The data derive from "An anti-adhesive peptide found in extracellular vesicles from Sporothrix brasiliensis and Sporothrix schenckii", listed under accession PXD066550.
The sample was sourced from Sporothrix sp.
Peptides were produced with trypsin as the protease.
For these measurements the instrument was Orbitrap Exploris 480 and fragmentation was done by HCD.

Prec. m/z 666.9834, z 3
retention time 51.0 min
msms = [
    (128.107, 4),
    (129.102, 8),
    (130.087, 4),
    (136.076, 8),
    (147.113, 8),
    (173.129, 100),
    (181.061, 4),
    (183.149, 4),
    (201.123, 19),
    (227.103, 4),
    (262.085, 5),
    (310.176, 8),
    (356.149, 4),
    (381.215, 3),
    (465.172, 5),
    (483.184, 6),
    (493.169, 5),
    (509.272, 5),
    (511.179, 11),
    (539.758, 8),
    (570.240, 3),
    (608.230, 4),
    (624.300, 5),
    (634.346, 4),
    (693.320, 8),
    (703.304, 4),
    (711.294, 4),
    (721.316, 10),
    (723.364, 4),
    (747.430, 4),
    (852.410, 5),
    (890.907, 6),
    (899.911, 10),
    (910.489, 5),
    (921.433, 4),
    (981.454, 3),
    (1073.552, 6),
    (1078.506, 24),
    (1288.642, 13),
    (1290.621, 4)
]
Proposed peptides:
1. TVEEDHPIPEEVDQAYK, 99%
Molecular formula: C87H131N21O33; Precursor mass error: +3.3 ppm; Backbone bonds with an ion: 11 of 16; Residues the ladder does not order: T1-V2, E3-H6, P7-I8
Fragment ions: 129.102 y1-H2O; 130.087 y1-NH3; 136.076 imm. Y; 147.113 y1; 173.129 a2; 201.123 b2; 227.103 int PE; 310.176 y2; 356.149 b6²⁺; 381.215 y3; 509.272 y4; 511.179 int EEDH; 539.758 y9²⁺; 570.240 int PEEVD; 624.300 y5; 711.294 b6; 723.364 y6; 852.410 y7; 890.907 y15-H2O²⁺; 899.911 y15²⁺; 921.433 b8; 981.454 y8; 1078.506 y9; 1288.642 y11
Further peaks fit a co-eluting peptide: NM(+15.99)YYITGESIK, 2+, precursor 667.82. Ions: 262.085 b2; 634.346 y6; 747.430 y7; 910.489 y8; 1073.552 y9